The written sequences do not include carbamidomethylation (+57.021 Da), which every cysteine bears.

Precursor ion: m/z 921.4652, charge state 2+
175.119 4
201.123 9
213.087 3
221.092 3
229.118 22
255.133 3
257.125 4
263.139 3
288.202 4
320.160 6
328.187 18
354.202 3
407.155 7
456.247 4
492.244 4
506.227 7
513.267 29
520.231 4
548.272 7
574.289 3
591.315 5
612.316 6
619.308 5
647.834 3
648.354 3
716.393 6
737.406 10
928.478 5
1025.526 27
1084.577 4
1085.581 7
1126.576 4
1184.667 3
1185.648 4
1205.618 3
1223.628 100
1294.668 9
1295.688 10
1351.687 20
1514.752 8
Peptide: DIVYGAPTPPDVEAEIR (99%)
Modified residues: none
Chemical formula: C82H128N20O28
Precursor error: -2.6 ppm
Explained intensity: 80%
Backbone bonds with an ion: 11 of 16
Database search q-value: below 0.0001
Source protein: Phosphoenolpyruvate synthase (ppsA, A0ABX6EJI6)
Location: 107-123
Precursor neutral mass: 1840.916 Da
Explained peaks: 175.12 y1, 201.12 a2, 213.09 internal-PD, 221.09 internal-YG, 229.12 b2, 263.14 internal-VY, 288.20 y2, 320.16 internal-VYG, 328.19 b3, 513.27 y9 2+, 548.27 b5, 591.32 a6, 612.32 y11 2+, 619.31 b6, 647.83 y12 2+, 716.39 y6, 928.48 y8, 1025.53 y9, 1126.58 y10, 1205.62 y11-H2O, 1223.63 y11, 1294.67 y12, 1351.69 y13, 1514.75 y14

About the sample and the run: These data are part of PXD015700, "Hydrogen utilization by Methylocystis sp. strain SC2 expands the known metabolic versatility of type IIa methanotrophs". The analysed material came from Methylocystis hydrogenophila. Sample details: strain: SC2; material: cells. Protease: trypsin. Analysis was carried out on Q Exactive.